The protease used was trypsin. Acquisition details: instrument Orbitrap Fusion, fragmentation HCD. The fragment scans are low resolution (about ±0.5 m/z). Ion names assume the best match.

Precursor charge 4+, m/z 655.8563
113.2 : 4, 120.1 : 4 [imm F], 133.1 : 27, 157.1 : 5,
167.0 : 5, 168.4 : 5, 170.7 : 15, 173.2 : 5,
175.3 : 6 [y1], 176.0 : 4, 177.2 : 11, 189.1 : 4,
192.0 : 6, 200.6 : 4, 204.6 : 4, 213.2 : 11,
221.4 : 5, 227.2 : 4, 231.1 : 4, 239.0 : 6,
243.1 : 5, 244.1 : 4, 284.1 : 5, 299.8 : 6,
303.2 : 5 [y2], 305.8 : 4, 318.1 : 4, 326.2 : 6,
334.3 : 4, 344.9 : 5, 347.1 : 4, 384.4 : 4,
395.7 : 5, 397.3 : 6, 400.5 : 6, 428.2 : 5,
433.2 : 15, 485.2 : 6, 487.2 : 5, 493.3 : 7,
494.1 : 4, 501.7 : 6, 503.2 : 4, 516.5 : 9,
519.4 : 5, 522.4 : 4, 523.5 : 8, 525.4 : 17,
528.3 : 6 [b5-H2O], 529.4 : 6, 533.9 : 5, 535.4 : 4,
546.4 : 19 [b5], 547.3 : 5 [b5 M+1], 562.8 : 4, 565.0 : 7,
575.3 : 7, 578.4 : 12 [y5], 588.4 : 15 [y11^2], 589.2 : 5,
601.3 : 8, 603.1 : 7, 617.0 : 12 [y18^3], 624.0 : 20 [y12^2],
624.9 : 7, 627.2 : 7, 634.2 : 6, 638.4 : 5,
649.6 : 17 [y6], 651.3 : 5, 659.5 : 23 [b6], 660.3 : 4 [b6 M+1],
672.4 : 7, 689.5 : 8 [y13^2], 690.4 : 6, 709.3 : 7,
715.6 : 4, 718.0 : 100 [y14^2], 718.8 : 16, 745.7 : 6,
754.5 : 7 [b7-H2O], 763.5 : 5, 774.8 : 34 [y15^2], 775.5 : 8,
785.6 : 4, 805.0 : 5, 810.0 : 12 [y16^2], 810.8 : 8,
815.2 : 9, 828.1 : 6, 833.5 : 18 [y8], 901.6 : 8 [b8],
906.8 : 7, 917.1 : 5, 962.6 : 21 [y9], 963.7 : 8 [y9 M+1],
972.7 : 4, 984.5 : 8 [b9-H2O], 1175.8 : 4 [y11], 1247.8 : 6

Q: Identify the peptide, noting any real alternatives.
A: IGFEVLIETALGMANVEAIATSSKR [high]

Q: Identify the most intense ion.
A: m/z 718.0 corresponds to y14^2, i.e. the last 14 residues (GMANVEAIATSSKR), charge 2+.

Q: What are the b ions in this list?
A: b5, b6 and b8.

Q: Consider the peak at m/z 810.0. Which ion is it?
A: The ion y16^2 accounts for m/z 810.0: the last 16 residues (ALGMANVEAIATSSKR), charge 2+.

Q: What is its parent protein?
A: CoA ester lyase (mclA, P71503), residues 133 to 157.